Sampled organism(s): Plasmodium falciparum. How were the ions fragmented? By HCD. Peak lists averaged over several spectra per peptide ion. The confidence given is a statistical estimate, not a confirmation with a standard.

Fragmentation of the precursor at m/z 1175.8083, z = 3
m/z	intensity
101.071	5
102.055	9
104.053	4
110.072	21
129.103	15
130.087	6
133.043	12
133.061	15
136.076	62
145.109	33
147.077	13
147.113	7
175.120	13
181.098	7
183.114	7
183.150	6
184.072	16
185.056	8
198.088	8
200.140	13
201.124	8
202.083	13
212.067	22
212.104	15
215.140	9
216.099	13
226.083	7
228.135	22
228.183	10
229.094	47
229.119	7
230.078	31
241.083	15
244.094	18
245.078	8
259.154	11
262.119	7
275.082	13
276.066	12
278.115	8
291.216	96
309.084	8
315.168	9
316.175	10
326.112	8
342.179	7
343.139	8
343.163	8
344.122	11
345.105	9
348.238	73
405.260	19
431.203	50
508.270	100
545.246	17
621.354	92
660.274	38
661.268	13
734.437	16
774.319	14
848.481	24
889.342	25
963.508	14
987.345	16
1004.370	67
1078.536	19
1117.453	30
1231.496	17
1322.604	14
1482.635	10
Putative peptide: (itraq4)-GNDNDNDDINC(cam)NNNFYC(cam)DEDDNILC(cam)GK(itraq4)
Certainty: 99%
Mods: an iTRAQ 4-plex tag on the N-terminus, carbamidomethylation on C11, carbamidomethylation on C17, carbamidomethylation on C25 and an iTRAQ 4-plex tag on K27
Bond coverage: 19 of 26
Ions assigned:
102.055	immonium E
133.043	immonium C(cam)
136.076	immonium Y
145.109	whole tag
200.140	internal IN-CO
201.124	internal DI-CO
202.083	internal ND-CO
228.135	internal IN
229.094	internal NN
229.119	internal DI
230.078	internal ND
245.078	internal DE
262.119	internal NF
275.082	internal NC(cam)
276.066	internal C(cam)D
291.216	y1
316.175	b2
343.139	internal NNN
343.163	internal DIN
344.122	internal NDN
345.105	internal DND
348.238	y2
431.203	b3
508.270	y3
545.246	b4
621.354	y4
660.274	b5
661.268	b5 isotope
734.437	y5
774.319	b6
848.481	y6
889.342	b7
963.508	y7
987.345	b8-NH3
1004.370	b8
1078.536	y8
1117.453	b9
1231.496	b10
1322.604	y10
1482.635	y11